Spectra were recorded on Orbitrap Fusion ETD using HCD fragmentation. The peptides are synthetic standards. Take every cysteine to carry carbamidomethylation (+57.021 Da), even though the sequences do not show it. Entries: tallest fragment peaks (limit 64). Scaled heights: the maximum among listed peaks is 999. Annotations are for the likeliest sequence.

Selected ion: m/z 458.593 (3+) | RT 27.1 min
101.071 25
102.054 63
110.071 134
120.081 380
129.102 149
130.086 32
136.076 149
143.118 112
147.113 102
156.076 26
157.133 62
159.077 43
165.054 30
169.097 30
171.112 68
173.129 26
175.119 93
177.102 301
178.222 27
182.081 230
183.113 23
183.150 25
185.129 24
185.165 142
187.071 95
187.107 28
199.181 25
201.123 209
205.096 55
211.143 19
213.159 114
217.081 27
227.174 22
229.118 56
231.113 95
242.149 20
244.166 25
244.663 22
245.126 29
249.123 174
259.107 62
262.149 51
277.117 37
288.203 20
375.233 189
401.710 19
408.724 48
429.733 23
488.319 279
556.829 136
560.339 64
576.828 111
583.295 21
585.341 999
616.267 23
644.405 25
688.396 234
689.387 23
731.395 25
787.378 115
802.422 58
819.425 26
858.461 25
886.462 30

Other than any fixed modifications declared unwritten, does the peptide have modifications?
The answer is no.

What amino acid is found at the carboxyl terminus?
Arginine [R].

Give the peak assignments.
{"y(1) +R": 175.119, "y(2) +S": 262.149, "y(3) +L": 375.233, "y(4) +I": 488.319, "y(4)^2": 244.663, "y(6) +GV": 644.405, "y(11)^2": 585.341, "b(2) +GF": 205.096, "b(8)": 787.378, "b(9) +V": 886.462, "b(11)^2 +IL": 556.829, "y(2)-17": 245.126, "y(11)-17^2": 576.828, "a(2)": 177.102, "a(9)": 858.461, "internal LS-28": 173.129, "internal LS-18": 183.113, "internal VI-28": 185.165, "internal IL-28": 199.181, "internal LS": 201.123, "internal VI": 213.159, "internal IL": 227.174, "Imm-Q": 101.071, "Imm-F": 120.081}

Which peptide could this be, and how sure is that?
* GFGPRSQGVILSR	0.99

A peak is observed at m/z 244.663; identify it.
At m/z 244.663 the ion is y(4)^2, which denotes the last 4 residues (ILSR), charge 2+.